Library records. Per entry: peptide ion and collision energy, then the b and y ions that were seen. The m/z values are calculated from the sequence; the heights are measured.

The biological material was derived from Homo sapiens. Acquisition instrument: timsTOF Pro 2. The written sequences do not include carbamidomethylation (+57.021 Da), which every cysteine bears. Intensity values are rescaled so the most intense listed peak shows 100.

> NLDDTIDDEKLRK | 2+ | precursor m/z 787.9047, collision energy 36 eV
458.19 71 b4
673.44 46 y5
787.35 70 b7
788.46 18 y6
902.37 71 b8
903.49 46 y7
1016.57 39 y8
1117.62 100 y9
1347.68 22 y11

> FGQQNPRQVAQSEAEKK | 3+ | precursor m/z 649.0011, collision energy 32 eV
333.16 39 b3
475.29 53 y4
528.27 73 b9^2
575.26 62 b5
685.87 100 y12^2
691.36 15 y6
742.89 67 y13^2
806.92 59 y14^2
819.42 32 y7
890.46 63 y8
899.46 68 y16^2
899.95 48 b16^2
956.47 24 b8

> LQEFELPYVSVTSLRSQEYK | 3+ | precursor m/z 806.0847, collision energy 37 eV
242.15 86 b2
310.18 49 y2
371.19 79 b3
518.26 41 b4
647.30 85 b5
760.39 59 b6
828.93 84 y14^2
885.48 35 y15^2
925.49 31 b16^2
950.00 84 y16^2
1010.53 100 y8
1023.53 72 y17^2
1088.05 68 y18^2

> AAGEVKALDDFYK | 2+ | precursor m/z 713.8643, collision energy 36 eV
310.18 51 y2
329.15 100 b4
428.21 55 b5
457.24 32 y3
572.27 68 y4
627.35 41 b7
687.30 31 y5
740.43 42 b8
800.38 21 y6
855.46 42 b9
871.42 40 y7
970.48 61 b10
999.51 64 y8
1098.58 32 y9
1117.55 30 b11
1280.62 21 b12
1284.65 41 y11

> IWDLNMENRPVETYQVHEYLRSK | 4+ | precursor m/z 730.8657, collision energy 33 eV
234.14 34 y2
300.17 85 b2
415.20 100 b3
466.75 55 y7^2
503.33 35 y4
528.28 31 b4
586.78 43 b9^2
642.32 64 b5
661.85 45 y10^2
666.39 24 y5
795.44 39 y6
799.89 44 b13^2
826.43 75 y13^2
874.95 53 y14^2
932.49 47 y7
1031.56 71 y8
1140.07 28 y18^2
1159.62 30 y9

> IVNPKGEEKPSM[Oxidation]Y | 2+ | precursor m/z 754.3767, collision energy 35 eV
327.20 68 b3
513.20 67 y4
552.35 61 b5
738.41 40 b7
770.34 41 y6
956.40 50 y8
995.55 54 b9
1092.60 100 b10
1181.55 31 y10

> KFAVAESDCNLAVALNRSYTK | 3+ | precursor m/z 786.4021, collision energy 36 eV
248.16 87 y2
276.17 57 b2
347.21 45 b3
446.28 79 b4
504.73 43 b9^2
517.31 16 b5
561.75 76 b10^2
561.82 81 y10^2
646.36 60 b6
755.40 65 y13^2
768.40 47 y6
812.91 100 y14^2
848.41 65 b8
852.42 94 b16^2
856.43 50 y15^2
881.48 59 y7
930.48 60 b17^2
952.52 57 y8
956.47 53 y17^2
1006.00 38 y18^2
1041.52 45 y19^2
1051.59 15 y9
1055.52 50 b19^2
1106.05 58 b20^2
1115.05 76 y20^2
1122.49 42 b10
1122.63 64 y10
1235.57 44 b11
1306.61 28 b12

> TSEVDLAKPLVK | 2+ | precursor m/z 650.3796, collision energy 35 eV
246.18 28 y2
318.13 96 b3
417.20 23 b4
456.32 54 y4
532.22 29 b5
584.41 52 y5
645.31 33 b6
655.45 82 y6
716.35 35 b7
768.53 74 y7
844.44 20 b8
883.56 100 y8
941.49 17 b9
982.63 29 y9
1054.58 24 b10
1111.67 15 y10
1153.65 28 b11
1198.70 17 y11

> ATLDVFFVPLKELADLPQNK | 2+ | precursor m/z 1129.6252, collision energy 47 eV
401.20 59 b4
486.27 30 y4
500.27 42 b5
599.35 64 y5
714.38 57 y6
893.48 14 b8
1027.54 37 y9
1103.61 100 b10
1365.77 51 y12
1464.84 13 y13
1659.90 40 b15

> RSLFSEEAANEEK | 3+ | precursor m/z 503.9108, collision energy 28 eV
276.16 23 y2
331.16 69 y6^2
357.22 33 b3
405.20 39 y3
425.21 40 b7^2
504.29 86 b4
519.24 28 y4
590.28 77 y5
591.32 37 b5
661.32 100 y6
720.37 32 b6
790.36 40 y7
849.41 26 b7
919.40 27 y8
920.45 26 b8
991.48 23 b9
1006.43 18 y9